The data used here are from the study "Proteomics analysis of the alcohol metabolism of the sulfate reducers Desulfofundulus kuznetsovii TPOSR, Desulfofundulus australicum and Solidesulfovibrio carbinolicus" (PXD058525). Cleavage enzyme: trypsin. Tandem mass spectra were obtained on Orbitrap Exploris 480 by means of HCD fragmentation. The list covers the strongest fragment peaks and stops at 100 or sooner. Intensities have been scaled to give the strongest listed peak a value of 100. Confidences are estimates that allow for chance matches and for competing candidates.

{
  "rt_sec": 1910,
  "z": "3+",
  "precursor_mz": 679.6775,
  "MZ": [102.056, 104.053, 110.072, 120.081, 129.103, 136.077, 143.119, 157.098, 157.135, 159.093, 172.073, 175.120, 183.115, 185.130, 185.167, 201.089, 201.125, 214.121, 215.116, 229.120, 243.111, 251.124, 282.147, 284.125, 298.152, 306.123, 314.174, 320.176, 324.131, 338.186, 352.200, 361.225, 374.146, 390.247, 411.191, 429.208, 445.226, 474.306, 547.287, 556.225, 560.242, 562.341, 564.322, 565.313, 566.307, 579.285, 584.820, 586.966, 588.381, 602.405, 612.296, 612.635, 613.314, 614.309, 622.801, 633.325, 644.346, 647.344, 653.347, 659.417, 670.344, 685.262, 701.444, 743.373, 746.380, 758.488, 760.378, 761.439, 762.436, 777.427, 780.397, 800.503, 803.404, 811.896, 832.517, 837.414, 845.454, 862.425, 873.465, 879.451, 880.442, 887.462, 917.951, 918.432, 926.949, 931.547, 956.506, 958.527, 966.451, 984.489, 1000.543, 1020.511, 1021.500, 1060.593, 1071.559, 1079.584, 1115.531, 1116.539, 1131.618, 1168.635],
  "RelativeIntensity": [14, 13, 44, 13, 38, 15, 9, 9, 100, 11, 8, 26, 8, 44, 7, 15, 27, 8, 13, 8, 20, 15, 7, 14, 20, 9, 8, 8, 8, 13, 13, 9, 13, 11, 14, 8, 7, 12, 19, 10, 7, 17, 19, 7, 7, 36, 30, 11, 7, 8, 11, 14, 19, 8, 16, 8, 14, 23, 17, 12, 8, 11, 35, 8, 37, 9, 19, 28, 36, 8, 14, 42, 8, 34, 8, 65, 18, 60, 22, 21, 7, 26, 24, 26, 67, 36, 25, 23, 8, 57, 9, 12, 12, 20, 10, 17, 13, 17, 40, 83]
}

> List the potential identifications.
ALETMGEHPALWHFLER
Match confidence: secure
Other contenders: none in contention

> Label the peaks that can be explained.
immonium E = 102.056 | immonium M = 104.053 | immonium H = 110.072 | immonium F = 120.081 | a2 = 157.135 | immonium W = 159.093 | y1 = 175.120 | b2 = 185.130 | internal GEH-H2O = 306.123 | b3 = 314.174 | internal GEH = 324.131 | y4-NH3 = 547.287 | y4 = 564.322 | y9++ = 584.820 | y10-H2O++ = 644.346 | y10++ = 653.347 | y12++ = 746.380 | y13-NH3++ = 803.404 | y13++ = 811.896 | y14++ = 862.425 | y6 = 887.462 | y15-H2O++ = 917.951 | y15-NH3++ = 918.432 | y15++ = 926.949 | b9 = 966.451 | y7 = 1000.543 | y8 = 1071.559 | y9 = 1168.635
Probably co-isolated: GGGAMFGFEEISR, charge 2, m/z 679.32; its peaks: b3 = 172.073 | b4 = 243.111 | y5 = 633.325 | y6 = 780.397 | y7 = 837.414 | y8 = 984.489 | y9 = 1115.531